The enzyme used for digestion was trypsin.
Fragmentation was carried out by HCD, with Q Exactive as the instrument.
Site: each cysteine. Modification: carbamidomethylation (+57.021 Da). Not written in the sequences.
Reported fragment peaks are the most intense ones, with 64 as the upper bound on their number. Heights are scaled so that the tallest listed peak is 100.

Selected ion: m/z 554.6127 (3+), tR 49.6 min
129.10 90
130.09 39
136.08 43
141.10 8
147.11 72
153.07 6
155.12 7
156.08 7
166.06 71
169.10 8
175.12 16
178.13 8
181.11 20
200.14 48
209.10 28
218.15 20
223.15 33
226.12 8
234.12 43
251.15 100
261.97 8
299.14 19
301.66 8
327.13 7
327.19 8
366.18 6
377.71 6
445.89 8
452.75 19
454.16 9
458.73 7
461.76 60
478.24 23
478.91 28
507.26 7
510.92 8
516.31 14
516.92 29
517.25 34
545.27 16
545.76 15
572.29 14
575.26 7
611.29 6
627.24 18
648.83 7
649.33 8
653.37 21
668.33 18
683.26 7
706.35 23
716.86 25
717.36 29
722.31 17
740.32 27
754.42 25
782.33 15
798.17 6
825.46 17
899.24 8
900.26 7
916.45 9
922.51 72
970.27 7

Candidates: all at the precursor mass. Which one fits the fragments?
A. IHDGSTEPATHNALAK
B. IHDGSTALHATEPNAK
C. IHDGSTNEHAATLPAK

Selected: A, IHDGSTEPATHNALAK.

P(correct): 0.99
Annotation:
b2 251.15
y1-H2O 129.10
y9 922.51
y1 147.11
y9²⁺ 461.76
y2-H2O 200.14
y1-NH3 130.09
y15³⁺ M+1 517.25
a2 223.15
y15³⁺ 516.92
b7 740.32
y7 754.42
y14²⁺ 706.35
y6 653.37
y2 218.15
y9-H2O²⁺ 452.75
y8 825.46
b7-H2O 722.31
y5 516.31
y13²⁺ M+1 649.33
y6²⁺ 327.19
PA-CO internal 141.10
PA internal 169.10
y13²⁺ 648.83
b3 366.18
y7²⁺ 377.71
b6 611.29